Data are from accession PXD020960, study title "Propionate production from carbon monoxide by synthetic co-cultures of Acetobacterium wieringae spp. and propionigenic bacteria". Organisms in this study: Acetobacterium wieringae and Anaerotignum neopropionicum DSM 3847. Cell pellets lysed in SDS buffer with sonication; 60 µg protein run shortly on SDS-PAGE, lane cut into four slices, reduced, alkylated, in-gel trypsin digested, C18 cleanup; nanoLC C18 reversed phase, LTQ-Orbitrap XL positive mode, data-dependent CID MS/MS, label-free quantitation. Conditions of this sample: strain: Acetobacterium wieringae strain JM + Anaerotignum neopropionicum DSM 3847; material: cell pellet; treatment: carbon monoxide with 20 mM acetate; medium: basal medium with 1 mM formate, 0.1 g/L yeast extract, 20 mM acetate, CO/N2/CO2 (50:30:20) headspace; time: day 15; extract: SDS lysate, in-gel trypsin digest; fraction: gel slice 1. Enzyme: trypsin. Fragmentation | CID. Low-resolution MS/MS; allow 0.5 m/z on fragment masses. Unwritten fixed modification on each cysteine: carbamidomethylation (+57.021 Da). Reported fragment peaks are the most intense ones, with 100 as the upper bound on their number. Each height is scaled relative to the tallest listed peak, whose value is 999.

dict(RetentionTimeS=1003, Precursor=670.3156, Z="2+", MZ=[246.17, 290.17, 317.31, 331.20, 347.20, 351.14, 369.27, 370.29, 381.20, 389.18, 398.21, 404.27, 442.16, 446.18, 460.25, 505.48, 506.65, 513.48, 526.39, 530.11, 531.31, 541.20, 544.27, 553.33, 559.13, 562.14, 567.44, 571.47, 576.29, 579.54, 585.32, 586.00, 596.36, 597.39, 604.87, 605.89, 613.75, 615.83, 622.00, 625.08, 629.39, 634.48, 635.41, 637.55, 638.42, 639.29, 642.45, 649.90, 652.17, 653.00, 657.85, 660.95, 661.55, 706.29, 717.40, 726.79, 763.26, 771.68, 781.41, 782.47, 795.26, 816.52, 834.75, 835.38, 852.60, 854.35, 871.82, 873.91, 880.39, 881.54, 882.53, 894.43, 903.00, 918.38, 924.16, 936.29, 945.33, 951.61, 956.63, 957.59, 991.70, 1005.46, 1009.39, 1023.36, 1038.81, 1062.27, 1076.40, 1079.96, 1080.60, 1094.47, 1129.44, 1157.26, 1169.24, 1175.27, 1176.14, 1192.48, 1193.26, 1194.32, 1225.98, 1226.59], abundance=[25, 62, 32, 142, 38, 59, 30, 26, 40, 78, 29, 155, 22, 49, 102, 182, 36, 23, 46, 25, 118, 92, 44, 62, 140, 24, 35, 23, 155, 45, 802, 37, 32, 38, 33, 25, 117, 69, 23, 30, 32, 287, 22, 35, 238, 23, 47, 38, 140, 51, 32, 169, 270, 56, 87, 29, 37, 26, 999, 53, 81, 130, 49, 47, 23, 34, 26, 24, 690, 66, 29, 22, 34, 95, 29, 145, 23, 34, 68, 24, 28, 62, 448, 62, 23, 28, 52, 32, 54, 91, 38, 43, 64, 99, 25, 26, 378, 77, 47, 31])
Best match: LGCEVM(+15.99)ETSAVK (prob. 99%)
Mods: oxidation on M6; Molecular formula: C54H94N14O21S2; Calculated monoisotopic mass: 1338.6159 Da; Bond coverage: 11 of 11; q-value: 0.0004; Precursor neutral mass: 1338.617 Da
Marked peaks: 246.17 (y2 +VK), 317.31 (y3 +A), 404.27 (y4 +S), 634.48 (y6 +ET), 781.41 (y7 +M(+15.99)), 880.39 (y8 +V), 1009.39 (y9 +E), 585.32 (y10^2+ +C), 1226.59 (y11 +G), 613.75 (y11^2+), 331.20 (b3 +LGC), 460.25 (b4 +E), 559.13 (b5 +V), 706.29 (b6 +M(+15.99)), 835.38 (b7 +E), 936.29 (b8 +T), 1023.36 (b9 +S), 1094.47 (b10 +A), 1193.26 (b11 +V), 576.29 (y10-18^2+), 442.16 (b4-18), 541.20 (b5-18), 918.38 (b8-18), 1005.46 (b9-18), 1076.40 (b10-18), 531.31 (a5), 505.48 (y5 or y9^2+), 661.55 (parent-18^2+), 635.41 (y6 isotope), 782.47 (y7 isotope), 881.54 (y8 isotope), 1194.32 (b11 isotope)